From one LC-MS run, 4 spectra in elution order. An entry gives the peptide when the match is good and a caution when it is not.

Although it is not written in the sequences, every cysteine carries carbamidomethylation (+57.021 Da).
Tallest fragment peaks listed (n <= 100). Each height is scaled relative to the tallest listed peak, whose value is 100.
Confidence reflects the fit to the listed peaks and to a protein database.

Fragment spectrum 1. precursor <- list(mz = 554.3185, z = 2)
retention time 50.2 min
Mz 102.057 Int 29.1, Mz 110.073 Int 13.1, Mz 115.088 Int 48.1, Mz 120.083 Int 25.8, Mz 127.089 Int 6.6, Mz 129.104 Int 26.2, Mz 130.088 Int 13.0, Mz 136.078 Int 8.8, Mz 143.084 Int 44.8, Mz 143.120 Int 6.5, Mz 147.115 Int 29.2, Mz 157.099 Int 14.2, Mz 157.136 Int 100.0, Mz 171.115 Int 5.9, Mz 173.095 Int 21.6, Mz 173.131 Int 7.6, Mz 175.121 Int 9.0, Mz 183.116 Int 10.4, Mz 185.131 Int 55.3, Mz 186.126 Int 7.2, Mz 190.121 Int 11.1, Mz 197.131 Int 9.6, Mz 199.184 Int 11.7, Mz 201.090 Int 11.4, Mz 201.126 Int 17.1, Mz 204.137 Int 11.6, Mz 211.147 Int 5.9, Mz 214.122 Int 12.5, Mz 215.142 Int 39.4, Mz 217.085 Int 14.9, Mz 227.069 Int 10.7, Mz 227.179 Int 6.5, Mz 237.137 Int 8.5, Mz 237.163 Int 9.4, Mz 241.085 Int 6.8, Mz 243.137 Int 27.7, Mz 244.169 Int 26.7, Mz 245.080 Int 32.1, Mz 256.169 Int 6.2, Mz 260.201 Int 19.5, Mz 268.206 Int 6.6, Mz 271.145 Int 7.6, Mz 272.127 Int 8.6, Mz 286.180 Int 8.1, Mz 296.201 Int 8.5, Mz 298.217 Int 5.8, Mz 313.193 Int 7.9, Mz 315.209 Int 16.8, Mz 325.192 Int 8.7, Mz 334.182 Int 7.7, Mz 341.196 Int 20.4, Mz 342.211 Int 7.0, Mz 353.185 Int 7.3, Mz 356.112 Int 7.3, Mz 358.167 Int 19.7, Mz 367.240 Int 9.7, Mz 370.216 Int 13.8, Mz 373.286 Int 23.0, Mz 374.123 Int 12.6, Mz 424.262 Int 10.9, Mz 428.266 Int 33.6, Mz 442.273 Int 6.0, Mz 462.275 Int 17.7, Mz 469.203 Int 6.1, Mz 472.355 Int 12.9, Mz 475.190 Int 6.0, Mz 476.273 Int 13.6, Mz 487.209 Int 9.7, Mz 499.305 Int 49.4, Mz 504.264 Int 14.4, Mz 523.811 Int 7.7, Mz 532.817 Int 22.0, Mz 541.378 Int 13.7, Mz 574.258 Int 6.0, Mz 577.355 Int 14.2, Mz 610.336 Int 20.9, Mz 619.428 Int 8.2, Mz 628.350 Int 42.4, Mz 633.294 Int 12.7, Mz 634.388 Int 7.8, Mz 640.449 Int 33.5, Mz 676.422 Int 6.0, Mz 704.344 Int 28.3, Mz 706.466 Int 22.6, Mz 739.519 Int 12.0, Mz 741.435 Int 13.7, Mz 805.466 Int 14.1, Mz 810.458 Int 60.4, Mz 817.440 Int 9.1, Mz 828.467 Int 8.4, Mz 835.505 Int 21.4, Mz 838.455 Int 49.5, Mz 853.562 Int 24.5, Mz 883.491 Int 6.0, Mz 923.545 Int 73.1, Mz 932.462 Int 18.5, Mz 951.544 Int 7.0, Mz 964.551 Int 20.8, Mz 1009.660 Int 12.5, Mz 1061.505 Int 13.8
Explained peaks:
| m/z | ion |
|---|---|
| 147.115 | y1 |
| 260.201 | y2 |
| 373.286 | y3 |
| 472.355 | y4 |
| 619.428 | y5 |
| 706.466 | y6 |
| 835.505 | y7 |
| 964.551 | y8 |
| 143.084 | b2 |
| 272.127 | b3 |
| 129.104 | y1-H2O |
| 130.088 | y1-NH3 |
| 115.088 | a2 |
| 102.057 | Imm-E |
| 120.083 | Imm-F |
Best candidate: AAEESFVLLK isolated at M+1, probability 95%
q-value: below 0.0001
Measured neutral mass: 1106.622 Da (M+1 peak)
Order not shown by the fragments: none

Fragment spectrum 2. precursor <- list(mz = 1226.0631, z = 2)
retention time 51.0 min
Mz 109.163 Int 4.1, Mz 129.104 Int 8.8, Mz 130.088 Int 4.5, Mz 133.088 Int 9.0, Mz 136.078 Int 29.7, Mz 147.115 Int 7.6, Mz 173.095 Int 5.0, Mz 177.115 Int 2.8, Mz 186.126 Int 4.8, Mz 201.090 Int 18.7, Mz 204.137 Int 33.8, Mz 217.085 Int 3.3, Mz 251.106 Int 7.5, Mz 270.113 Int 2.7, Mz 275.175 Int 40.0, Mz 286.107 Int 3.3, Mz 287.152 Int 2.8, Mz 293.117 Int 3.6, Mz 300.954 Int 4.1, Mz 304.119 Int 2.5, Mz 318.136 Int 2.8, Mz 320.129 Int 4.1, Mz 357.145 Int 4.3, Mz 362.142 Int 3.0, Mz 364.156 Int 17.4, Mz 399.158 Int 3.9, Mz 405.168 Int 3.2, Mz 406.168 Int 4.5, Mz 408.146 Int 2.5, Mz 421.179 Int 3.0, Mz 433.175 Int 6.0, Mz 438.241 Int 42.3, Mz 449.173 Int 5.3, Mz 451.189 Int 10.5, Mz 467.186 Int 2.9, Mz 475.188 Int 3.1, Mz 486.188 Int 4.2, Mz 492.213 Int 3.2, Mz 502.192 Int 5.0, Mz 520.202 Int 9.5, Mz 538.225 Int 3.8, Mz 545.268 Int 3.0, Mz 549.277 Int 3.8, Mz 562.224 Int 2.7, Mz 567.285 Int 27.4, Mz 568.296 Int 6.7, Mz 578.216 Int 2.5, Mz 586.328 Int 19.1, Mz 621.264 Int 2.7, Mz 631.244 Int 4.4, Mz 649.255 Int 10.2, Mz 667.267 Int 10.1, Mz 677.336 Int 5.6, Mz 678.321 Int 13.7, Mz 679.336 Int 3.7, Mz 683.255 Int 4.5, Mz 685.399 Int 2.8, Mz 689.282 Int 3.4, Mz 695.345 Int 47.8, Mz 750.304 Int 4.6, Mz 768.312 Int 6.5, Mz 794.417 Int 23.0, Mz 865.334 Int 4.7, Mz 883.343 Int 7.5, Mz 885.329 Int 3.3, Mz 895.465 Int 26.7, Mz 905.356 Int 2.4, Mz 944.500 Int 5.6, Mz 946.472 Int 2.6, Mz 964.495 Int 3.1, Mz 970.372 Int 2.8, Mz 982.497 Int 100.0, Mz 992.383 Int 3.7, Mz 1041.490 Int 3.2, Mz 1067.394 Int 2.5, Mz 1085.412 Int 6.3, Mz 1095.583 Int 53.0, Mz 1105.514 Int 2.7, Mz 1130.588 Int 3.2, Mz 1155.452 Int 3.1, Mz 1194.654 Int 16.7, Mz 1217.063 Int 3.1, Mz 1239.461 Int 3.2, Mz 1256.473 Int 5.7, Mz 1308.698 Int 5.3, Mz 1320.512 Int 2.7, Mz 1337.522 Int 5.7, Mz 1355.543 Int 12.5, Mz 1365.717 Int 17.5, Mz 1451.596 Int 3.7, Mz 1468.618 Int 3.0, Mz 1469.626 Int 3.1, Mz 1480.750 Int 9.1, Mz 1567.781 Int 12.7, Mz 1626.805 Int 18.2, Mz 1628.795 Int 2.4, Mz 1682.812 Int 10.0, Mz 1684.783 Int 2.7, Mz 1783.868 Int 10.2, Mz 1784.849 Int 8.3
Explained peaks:
| m/z | ion |
|---|---|
| 147.115 | y1 |
| 204.137 | y2 |
| 275.175 | y3 |
| 438.241 | y4 |
| 567.285 | y5 |
| 695.345 | y6 |
| 794.417 | y7 |
| 895.465 | y8 |
| 982.497 | y9 |
| 1095.583 | y10 |
| 1194.654 | y11 |
| 1308.698 | y12 |
| 1365.717 | y13 |
| 1480.750 | y14 |
| 1567.781 | y15 |
| 1682.812 | y16 |
| 1783.868 | y17 |
| 201.090 | b2 |
| 364.156 | b3 |
| 451.189 | b4 |
| 538.225 | b5 |
| 667.267 | b6 |
| 768.312 | b7 |
| 883.343 | b8 |
| 970.372 | b9 |
| 1085.412 | b10 |
| 1256.473 | b12 |
| 1355.543 | b13 |
| 1468.618 | b14 |
| 129.104 | y1-H2O |
| 130.088 | y1-NH3 |
| 186.126 | y2-H2O |
| 549.277 | y5-H2O |
| 677.336 | y6-H2O |
| 678.321 | y6-NH3 |
| 964.495 | y9-H2O |
| 433.175 | b4-H2O |
| 649.255 | b6-H2O |
| 750.304 | b7-H2O |
| 865.334 | b8-H2O |
| 1067.394 | b10-H2O |
| 1337.522 | b13-H2O |
| 1451.596 | b14-NH3 |
| 173.095 | a2 |
| 217.085 | SE internal |
| 251.106 | YS internal |
| 286.107 | SSE-H2O internal |
| 293.117 | EY internal |
| 304.119 | SSE internal |
| 318.136 | SET internal |
| 405.168 | SSET internal |
| 421.179 | QEY internal |
| 467.186 | EYSS internal |
| 492.213 | QEYA internal |
| 136.078 | Imm-Y |
| 1469.626 | b14 isotope |
Best candidate: AEYSSETDSDGNVISTVQEYAGK isolated at M+1, probability 99%
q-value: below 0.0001
Measured neutral mass: 2450.112 Da (M+1 peak)
Order not shown by the fragments: A1-E2

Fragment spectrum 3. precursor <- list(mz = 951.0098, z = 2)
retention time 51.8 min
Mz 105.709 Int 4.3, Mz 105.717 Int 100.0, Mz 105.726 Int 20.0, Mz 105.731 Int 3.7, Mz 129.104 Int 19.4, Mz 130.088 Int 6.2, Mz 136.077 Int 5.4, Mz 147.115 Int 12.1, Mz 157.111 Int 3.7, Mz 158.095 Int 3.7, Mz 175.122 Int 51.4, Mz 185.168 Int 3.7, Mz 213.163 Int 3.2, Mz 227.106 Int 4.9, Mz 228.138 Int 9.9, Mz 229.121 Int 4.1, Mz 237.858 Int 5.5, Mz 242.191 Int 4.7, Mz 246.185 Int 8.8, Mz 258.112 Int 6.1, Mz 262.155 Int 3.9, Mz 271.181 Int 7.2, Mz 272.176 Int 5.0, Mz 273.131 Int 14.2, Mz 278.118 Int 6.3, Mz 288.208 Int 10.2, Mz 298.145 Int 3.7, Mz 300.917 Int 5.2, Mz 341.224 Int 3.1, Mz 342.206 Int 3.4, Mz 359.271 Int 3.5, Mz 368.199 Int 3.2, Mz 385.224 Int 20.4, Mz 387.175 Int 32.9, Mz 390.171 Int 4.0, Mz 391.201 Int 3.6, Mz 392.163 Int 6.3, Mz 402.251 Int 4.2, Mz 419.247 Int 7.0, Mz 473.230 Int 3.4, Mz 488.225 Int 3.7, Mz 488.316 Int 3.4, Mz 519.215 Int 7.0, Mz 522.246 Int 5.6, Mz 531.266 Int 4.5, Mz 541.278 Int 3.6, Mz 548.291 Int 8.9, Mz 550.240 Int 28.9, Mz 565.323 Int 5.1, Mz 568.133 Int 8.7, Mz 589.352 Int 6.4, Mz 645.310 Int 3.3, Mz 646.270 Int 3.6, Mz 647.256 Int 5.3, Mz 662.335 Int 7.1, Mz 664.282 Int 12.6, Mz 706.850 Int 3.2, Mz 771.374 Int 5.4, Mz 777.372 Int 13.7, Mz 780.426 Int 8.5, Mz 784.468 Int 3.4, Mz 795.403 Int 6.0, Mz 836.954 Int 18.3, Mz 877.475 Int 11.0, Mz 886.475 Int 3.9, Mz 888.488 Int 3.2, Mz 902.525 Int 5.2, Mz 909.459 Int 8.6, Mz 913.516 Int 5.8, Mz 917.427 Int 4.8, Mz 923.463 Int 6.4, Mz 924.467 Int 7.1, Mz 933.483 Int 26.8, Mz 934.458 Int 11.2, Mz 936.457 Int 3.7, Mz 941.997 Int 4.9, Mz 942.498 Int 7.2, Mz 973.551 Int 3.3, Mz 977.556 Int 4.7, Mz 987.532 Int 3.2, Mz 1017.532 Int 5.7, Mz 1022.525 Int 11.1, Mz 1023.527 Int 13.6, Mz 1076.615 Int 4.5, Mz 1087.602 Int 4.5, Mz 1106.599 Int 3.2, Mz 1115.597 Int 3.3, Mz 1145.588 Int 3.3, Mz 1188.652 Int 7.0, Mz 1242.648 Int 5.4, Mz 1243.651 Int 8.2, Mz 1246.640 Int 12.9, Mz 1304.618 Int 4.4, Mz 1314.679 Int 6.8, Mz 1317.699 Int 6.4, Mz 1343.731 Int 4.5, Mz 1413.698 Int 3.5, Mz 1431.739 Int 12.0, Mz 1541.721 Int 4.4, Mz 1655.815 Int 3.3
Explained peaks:
| m/z | ion |
|---|---|
| 147.115 | y1 |
| 246.185 | y2 |
| 359.271 | y3 |
| 488.316 | y4 |
| 780.426 | y6 |
| 877.475 | y7 |
| 1242.648 | y10 |
| 228.138 | b3 |
| 473.230 | b6 |
| 923.463 | b10 |
| 1022.525 | b11 |
| 129.104 | y1-H2O |
| 130.088 | y1-NH3 |
| 136.077 | Imm-Y |
| 924.467 | b10 isotope |
| 1023.527 | b11 isotope |
| 1243.651 | y10 isotope |
Best candidate: GAVGGMLAHEVPYEELVK isolated at M+2, probability 90%
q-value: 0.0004
Organism: Brochothrix thermosphacta
Measured neutral mass: 1900.005 Da (M+2 peak)
Order not shown by the fragments: G1-V3, G4-M6, L7-A8, H9-E10, Y13-E14

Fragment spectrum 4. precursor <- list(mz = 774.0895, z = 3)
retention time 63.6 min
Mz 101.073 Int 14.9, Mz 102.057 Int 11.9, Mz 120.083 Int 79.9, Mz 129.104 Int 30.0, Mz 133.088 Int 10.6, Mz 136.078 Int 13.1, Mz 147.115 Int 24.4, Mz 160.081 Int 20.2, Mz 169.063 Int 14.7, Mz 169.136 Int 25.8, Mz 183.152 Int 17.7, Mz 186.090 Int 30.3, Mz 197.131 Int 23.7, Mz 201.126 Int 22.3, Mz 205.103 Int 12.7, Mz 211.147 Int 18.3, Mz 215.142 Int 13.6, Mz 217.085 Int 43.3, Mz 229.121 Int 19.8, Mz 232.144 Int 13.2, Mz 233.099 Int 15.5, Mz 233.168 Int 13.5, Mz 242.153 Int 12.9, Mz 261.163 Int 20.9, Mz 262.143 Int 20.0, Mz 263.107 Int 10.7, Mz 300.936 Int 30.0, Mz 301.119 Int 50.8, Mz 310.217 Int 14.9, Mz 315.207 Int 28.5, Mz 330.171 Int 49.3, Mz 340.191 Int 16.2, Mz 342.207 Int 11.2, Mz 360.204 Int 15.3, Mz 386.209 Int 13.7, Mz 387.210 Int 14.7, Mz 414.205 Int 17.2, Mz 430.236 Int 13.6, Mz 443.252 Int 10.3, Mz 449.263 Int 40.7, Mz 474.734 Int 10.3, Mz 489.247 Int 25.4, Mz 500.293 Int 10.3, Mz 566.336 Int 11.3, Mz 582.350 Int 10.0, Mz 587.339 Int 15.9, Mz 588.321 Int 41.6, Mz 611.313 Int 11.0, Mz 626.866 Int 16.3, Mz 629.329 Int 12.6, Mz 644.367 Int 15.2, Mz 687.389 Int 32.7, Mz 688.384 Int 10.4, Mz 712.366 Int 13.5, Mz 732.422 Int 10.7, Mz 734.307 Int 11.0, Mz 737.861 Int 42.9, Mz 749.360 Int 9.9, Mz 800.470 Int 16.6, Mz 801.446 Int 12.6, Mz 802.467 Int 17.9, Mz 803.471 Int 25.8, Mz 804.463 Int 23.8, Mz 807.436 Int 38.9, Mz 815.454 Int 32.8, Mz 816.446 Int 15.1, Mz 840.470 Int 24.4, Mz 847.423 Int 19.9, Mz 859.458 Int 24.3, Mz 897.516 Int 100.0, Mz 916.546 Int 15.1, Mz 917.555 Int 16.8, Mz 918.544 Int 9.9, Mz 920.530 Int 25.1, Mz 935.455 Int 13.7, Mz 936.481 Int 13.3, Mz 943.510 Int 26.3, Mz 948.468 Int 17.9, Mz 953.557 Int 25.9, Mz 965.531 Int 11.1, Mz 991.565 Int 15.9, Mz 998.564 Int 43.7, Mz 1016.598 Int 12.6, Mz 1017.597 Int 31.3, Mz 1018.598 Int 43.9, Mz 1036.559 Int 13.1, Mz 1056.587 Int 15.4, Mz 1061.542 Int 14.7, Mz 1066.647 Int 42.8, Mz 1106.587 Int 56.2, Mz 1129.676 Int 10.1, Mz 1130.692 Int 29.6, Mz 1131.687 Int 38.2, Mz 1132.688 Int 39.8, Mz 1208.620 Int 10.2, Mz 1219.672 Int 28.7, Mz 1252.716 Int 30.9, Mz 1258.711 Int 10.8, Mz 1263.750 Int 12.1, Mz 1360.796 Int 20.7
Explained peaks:
| m/z | ion |
|---|---|
| 147.115 | y1 |
| 897.516 | y8 |
| 449.263 | y8++ |
| 998.564 | y9 |
| 1258.711 | y11 |
| 948.468 | b8 |
| 474.734 | b8++ |
| 1061.542 | b9 |
| 1208.620 | b10 |
| 129.104 | y1-H2O |
| 800.470 | y14-H2O++ |
| 102.057 | a1 |
| 120.083 | Imm-F |
Best candidate: EKM[Oxidation]PEAVFIFLTPPNLSELK isolated at M+1, probability 45%; else anything else, probability 55%
Measured neutral mass: 2319.247 Da (M+1 peak)

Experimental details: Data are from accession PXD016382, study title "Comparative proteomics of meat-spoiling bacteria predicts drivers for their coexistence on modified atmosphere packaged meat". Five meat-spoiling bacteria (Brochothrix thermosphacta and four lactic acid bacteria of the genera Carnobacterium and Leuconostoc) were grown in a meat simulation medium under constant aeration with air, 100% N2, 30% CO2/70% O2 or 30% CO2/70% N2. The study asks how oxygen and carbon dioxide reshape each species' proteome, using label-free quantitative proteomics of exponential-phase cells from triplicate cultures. The protease here was trypsin. MS instrument: Q Exactive HF-X | fragmentation: HCD.